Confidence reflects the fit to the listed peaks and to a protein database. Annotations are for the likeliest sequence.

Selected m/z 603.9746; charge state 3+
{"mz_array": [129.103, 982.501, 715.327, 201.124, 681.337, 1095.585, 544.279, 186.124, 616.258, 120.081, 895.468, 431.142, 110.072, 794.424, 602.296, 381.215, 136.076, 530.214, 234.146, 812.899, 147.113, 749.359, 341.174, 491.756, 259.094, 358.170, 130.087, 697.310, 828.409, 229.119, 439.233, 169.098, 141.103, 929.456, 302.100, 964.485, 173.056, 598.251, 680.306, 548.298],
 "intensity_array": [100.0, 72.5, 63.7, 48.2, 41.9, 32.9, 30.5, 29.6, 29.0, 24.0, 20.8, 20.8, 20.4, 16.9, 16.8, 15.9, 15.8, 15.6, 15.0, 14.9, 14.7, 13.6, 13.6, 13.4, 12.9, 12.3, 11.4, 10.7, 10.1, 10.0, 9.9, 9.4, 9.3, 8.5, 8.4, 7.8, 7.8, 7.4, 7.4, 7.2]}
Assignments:
- 147.113: y1 +K
- 234.146: y2 +S
- 381.215: y3 +F
- 544.279: y4 +Y
- 681.337: y5 +H
- 341.174: y5++
- 794.424: y6 +L
- 895.468: y7 +T
- 982.501: y8 +S
- 491.756: y8++
- 1095.585: y9 +I
- 548.298: y9++
- 812.899: y14++
- 186.124: b2 +GK
- 358.170: b4 +GD
- 616.258: b6 +EE
- 715.327: b7 +V
- 828.409: b8 +I
- 129.103: y1-H2O
- 130.087: y1-NH3
- 439.233: y7-H2O++
- 964.485: y8-H2O
- 169.098: b2-NH3
- 598.251: b6-H2O
- 697.310: b7-H2O
- 173.056: internal GD
- 201.124: internal IS
- 229.119: internal EV
- 259.094: internal EE
- 302.100: internal GDE
- 431.142: internal GDEE
- 110.072: imm(H)
- 120.081: imm(F)
- 136.076: imm(Y)
Proposed sequence: GKGDEEVISTLHYFSK [very high]
Modifications: none
Elemental formula: C81H124N20O27
Monoisotopic mass: 1808.8945 Da
Share of listed intensity explained: 92%
Bonds covered: 12 of 15
From protein: DCC-interacting protein 13-beta (APPL2, Q8NEU8)
Position in protein: 76-91
Taxon: Homo sapiens
Neutral mass: 1808.902 Da
Order not shown by the fragments: G1-K2, G3-D4

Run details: Taxonomy: Homo sapiens. The fragments were produced by HCD.